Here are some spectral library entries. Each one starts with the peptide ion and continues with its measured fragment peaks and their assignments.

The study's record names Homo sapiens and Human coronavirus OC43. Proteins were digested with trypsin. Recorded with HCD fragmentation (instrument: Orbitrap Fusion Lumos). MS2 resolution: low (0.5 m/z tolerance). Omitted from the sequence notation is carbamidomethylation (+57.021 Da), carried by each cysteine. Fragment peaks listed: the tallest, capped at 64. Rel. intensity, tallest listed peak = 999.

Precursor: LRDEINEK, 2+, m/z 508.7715
[889.7, 81]
[888.4, 342]
[871.4, 189] "b7+i"
[870.4, 590] "b7"
[843.2, 155]
[842.3, 381]
[816.4, 360]
[781.3, 288]
[775.3, 88]
[747.2, 129]
[742.4, 220] "b6+i"
[741.3, 875] "b6"
[719.2, 124]
[713.3, 125]
[645.0, 83]
[627.5, 688]
[599.2, 128]
[591.3, 244]
[514.2, 604] "b4"
[503.2, 95] "y4"
[500.2, 999] "p-H2O^2"
[491.2, 421]
[487.2, 82]
[486.2, 95] "y4-NH3 or a4"
[482.4, 79]
[476.9, 114]
[459.4, 172]
[452.4, 155] "y7^2"
[445.2, 80]
[443.8, 93]
[435.8, 189]
[421.9, 371]
[408.9, 965]
[408.3, 86]
[400.2, 167]
[390.2, 185] "y3"
[385.1, 134] "b3"
[373.0, 101]
[367.6, 98]
[362.2, 83]
[355.2, 80]
[300.3, 83]
[276.2, 229] "y2"
[270.2, 103] "b2"
[258.1, 411]
[253.2, 133] "b2-NH3"
[249.2, 151]
[248.2, 201]
[244.0, 108]
[240.2, 111]
[237.2, 105]
[226.1, 204]
[216.0, 81]
[209.2, 179]
[201.2, 107]
[175.1, 142]
[173.2, 123]
[147.0, 727] "y1"
[130.0, 379]
[129.1, 709] "y1-H2O"
[128.1, 83]
[110.0, 206]
[102.0, 240]
[101.1, 88]
Probability correct: 0.99